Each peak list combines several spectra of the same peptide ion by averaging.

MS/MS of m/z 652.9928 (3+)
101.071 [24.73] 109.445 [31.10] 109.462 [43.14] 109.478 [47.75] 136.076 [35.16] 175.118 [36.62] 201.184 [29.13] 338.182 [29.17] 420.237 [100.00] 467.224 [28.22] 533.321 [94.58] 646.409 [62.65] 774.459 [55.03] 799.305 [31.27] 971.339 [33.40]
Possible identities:
1) (+304.21)-DLLQVIGDC(+57.02)GDEYR: 0.99
Modifications: an iTRAQ 8-plex tag on the N-terminus and carbamidomethylation on C9 | Chemical formula: C76[13C]7H133N22[15N]O29S | Theoretical neutral mass: 1955.9565 Da | Explained intensity: 78% | Bond coverage: 9 of 13 | Residues the ladder does not order: V5-I6, G7-D8, C9-D11
Peak annotations: 175.118: y1, 338.182: y2, 467.224: y3, 799.305: y6, 971.339: y8, 420.237: b1, 533.321: b2, 646.409: b3, 774.459: b4, 101.071: Imm-Q, 136.076: Imm-Y

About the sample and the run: Sample: Arabidopsis thaliana. The method of fragmentation was HCD.